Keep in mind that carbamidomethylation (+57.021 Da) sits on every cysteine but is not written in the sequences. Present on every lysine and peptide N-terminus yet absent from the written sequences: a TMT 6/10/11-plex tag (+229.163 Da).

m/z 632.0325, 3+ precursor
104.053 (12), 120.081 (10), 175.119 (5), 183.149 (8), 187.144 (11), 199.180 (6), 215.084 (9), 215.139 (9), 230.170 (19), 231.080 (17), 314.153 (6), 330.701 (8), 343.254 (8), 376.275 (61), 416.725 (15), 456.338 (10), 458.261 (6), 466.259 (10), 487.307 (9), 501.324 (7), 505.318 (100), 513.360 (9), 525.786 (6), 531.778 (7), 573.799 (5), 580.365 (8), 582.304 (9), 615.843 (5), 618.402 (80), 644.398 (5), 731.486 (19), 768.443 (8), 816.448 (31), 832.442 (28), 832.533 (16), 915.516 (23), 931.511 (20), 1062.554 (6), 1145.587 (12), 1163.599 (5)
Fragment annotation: 376.275 (y(1) +K) | 505.318 (y(2) +E) | 618.402 (y(3) +I) | 731.486 (y(4) +L) | 832.533 (y(5) +T) | 343.254 (b(1) +I) | 456.338 (b(2) +L) | 513.360 (b(3) +G) | 832.442 (b(6) +M[+15.9949]GD) | 931.511 (b(7) +V) | 1062.554 (b(8) +M) | 1163.599 (b(9) +T) | 487.307 (y(2)-H2O) | 768.443 (b(6)-CH4SO) | 1145.587 (b(9)-H2O) | 187.144 (int TL-CO) | 215.139 (int TL) | 104.053 (imm. M) | 230.170 (tag ion)
Best match: ILGM[+15.9949]GDVMTLIEK (0.90) or ILGMGDVM[+15.9949]TLIEK (0.10)
Modifications: oxidation on M4
Elemental formula: C78[13C]8H150N16[15N]2O24S2
Error: +1.9 ppm
Backbone bonds with an ion: 10 of 12
Protein match: Signal recognition particle protein (ffh, A0A6P1ZKA0)
Observed mass: 1893.076 Da
Order taken from the database: M4-D6

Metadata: Organism(s): Oceanidesulfovibrio marinus. Recorded for this sample: run type: fraction series; strain: CS1; material: cells. The enzyme used for digestion was trypsin. Spectra were acquired by HCD fragmentation; the instrument was Q Exactive Plus.